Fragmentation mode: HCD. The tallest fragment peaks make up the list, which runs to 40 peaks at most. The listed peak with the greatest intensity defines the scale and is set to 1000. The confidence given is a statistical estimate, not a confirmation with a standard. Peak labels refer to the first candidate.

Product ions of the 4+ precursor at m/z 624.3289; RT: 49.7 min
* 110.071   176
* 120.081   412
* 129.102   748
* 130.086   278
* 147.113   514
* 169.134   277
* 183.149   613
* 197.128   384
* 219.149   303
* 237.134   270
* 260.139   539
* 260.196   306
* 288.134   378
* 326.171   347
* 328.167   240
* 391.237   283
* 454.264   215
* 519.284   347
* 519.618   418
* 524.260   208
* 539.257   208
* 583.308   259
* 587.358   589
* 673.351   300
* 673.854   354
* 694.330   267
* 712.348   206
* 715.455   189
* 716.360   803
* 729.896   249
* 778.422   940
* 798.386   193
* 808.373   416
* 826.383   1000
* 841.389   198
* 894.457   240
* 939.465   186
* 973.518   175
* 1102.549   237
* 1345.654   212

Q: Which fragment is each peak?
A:
ion	m/z
y1 +K	147.113
y2 +L	260.196
y3 +M	391.237
y5 +PV	587.358
y6 +K	715.455
y11^2+	673.351
y12^2+ +I	729.896
y13^2+ +P	778.422
y13^3+	519.284
b2 +TW	288.134
b4 +VH	524.260
b7 +STN	826.383
b8 +I	939.465
y1-18	129.102
y1-17	130.086
b6-18	694.330
b7-18	808.373
a2	260.139
a7	798.386
int(PV-28)	169.134
int(PV)	197.128
int(VH)	237.134
int(PID)	326.171
int(PVM)	328.167
int(PIDK)	454.264
int(PIDKE)	583.308
int(PIDKEE)	712.348
immonium H	110.071
y13^3+ 13C	519.618
y11^2+ 13C	673.854

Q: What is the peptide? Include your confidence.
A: TWVHSTNIPIDKEEEKPVMLK
Conf.: near certain

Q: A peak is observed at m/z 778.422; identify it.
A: Peak m/z 778.422 -> y13^2+: the last 13 residues (PIDKEEEKPVMLK), charge 2+.